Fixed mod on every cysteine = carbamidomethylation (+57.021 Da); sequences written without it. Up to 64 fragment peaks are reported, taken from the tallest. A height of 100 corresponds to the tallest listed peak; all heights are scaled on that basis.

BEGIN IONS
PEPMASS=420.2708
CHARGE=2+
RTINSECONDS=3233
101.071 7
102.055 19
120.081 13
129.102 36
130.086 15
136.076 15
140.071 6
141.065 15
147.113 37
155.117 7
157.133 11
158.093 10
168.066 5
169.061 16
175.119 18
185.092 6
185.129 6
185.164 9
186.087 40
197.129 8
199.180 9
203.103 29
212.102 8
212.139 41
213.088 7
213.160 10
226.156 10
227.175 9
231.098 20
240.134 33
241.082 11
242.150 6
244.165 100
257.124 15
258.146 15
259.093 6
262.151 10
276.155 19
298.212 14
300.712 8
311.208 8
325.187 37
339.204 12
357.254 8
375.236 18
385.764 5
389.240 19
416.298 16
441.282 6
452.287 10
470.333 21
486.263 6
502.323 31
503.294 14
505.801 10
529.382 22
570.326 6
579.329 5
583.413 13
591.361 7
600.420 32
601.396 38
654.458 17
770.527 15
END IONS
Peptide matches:
  ANAILIPK - 0.99
Mods: none; Formula: C39H70N10O10; Calculated monoisotopic mass: 838.5276 Da; Mass error: -0.7 ppm; Observed mass: 838.527 Da; Residues the ladder does not order: A1-N2
Annotated peaks:
y1-H2O+ 129.102
y1-NH3+ 130.086
y1+ 147.113
a2+ 158.093
b2-NH3+ 169.061
b2+ 186.087
y2-H2O+ 226.156
y2+ 244.165
b3+ 257.124
int(AIL) 298.212
y4+ 470.333
y5+ 583.413
y6+ 654.458

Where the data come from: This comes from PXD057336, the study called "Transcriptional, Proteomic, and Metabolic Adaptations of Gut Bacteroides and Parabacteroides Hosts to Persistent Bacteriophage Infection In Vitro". Proteins were proteolysed with trypsin. Fragment spectra were generated by HCD and measured on Orbitrap Exploris 480.